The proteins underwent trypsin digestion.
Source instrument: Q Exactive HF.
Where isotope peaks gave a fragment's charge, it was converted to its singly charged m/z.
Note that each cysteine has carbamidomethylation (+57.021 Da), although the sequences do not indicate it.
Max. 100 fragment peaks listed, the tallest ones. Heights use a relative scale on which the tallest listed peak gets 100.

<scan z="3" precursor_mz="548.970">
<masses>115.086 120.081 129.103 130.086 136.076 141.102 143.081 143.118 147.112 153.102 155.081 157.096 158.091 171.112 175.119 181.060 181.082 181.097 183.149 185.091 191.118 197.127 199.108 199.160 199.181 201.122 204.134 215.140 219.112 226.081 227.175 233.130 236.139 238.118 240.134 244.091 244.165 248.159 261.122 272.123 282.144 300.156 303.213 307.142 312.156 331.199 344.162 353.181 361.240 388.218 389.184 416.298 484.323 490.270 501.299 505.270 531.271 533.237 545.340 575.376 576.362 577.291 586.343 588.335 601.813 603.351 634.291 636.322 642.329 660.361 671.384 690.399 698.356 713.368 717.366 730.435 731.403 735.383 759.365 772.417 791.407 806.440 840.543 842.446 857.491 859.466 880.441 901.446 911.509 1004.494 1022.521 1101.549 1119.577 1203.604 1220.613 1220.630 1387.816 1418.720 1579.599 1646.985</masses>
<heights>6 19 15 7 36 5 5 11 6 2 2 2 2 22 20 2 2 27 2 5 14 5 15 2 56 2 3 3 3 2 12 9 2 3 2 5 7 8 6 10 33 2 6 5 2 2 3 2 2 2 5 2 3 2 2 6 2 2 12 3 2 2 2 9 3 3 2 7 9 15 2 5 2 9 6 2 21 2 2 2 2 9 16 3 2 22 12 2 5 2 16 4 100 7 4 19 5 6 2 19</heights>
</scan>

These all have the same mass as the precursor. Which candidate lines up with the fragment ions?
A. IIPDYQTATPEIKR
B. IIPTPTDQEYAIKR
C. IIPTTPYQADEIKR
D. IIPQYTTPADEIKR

C
Matches (b and y ions) = 6 for A, 7 for B, 12 for C and 8 for D.

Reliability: very strong
Explained peaks: 136.076 immonium Y | 158.091 y1-17 | 171.112 internal PT-28 | 175.119 y1 | 181.097 internal PT-18 | 199.108 internal PT | 199.181 a2 | 227.175 b2 | 233.130 internal PY-28 | 261.122 internal PY | 282.144 internal PTT-18 | 300.156 internal PTT | 303.213 y2 | 389.184 internal PYQ | 416.298 y3 | 545.340 y4 | 601.813 y10-18^2 | 660.361 y5 | 731.403 y6 | 842.446 y7-17 | 859.466 y7 | 1022.521 y8 | 1101.549 y9-18 | 1119.577 y9 | 1203.604 y10-17 | 1220.630 y10 | 1418.720 y12